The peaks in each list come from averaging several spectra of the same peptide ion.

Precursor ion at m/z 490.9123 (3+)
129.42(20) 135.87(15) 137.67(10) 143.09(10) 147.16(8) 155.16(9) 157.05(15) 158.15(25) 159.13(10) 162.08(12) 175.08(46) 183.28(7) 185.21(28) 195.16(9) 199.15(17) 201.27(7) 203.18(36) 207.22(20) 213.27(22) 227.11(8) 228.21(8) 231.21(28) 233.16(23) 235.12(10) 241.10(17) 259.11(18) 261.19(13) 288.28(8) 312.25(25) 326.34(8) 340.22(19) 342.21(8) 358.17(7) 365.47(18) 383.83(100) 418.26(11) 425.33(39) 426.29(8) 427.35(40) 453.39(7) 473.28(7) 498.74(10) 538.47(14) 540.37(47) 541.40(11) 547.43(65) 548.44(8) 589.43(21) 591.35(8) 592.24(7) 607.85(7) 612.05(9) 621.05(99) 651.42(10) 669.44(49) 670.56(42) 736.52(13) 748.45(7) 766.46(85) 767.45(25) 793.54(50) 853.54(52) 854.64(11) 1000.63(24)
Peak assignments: 175.08 y1 +R, 312.25 y2 +H, 425.33 y3 +L, 213.27 y3++, 540.37 y4 +D, 669.44 y5 +E, 766.46 y6 +P, 383.83 y6++, 853.54 y7 +S, 427.35 y7++, 1000.63 y8 +F, 259.11 b2 +EE, 358.17 b3 +V, 158.15 y1-NH3, 651.42 y5-H2O, 748.45 y6-H2O, 418.26 y7-H2O++, 241.10 b2-H2O, 340.22 b3-H2O, 453.39 b4-H2O, 231.21 a2, 426.29 y3 isotope, 541.40 y4 isotope, 767.45 y6 isotope, 854.64 y7 isotope
Best hit: EEVLFSPEDLHR
Probability: 0.99
Competing matches: n/a
Modified residues: none
Formula: C65H99N17O22
Theoretical neutral mass: 1469.7151 Da
Intensity explained: 51%

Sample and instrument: Source organism: Zea mays. Spectra were acquired by HCD fragmentation. Fragments were measured at unit resolution, so match them within 0.5 m/z.